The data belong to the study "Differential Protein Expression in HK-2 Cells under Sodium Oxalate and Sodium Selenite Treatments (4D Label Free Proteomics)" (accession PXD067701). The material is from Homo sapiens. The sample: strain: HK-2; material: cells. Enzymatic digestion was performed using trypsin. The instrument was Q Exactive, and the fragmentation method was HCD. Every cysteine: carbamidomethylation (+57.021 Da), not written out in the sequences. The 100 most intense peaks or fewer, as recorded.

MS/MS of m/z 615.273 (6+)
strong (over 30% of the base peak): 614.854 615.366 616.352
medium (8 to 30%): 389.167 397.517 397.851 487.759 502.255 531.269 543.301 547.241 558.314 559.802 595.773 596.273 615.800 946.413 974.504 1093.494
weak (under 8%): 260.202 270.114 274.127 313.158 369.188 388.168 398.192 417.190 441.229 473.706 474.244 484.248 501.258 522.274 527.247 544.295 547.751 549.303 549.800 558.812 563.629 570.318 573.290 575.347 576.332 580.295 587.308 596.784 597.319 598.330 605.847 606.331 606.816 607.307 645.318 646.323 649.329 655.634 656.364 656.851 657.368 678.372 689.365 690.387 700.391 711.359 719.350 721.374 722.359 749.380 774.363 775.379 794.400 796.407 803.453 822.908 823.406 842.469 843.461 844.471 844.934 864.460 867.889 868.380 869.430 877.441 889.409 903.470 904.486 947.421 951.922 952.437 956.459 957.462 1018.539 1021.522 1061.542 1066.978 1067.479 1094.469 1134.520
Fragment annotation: 397.517: y10 3+, 397.851: y10 3+ isotope, 441.229: y3, 473.706: y8 2+, 547.241: y9 2+, 595.773: y10 2+, 596.273: y10 2+ isotope, 607.307: b11-H2O 2+, 645.318: y5, 646.323: y5 isotope, 774.363: y6, 822.908: b14 2+, 823.406: b14 2+ isotope, 946.413: y8, 947.421: y8 isotope, 1066.978: b18-H2O 2+, 1067.479: b18-H2O 2+ isotope, 1093.494: y9
Best candidate: MVTALGTHWHPEHFCCVSCGEPFGDEGFHER 60%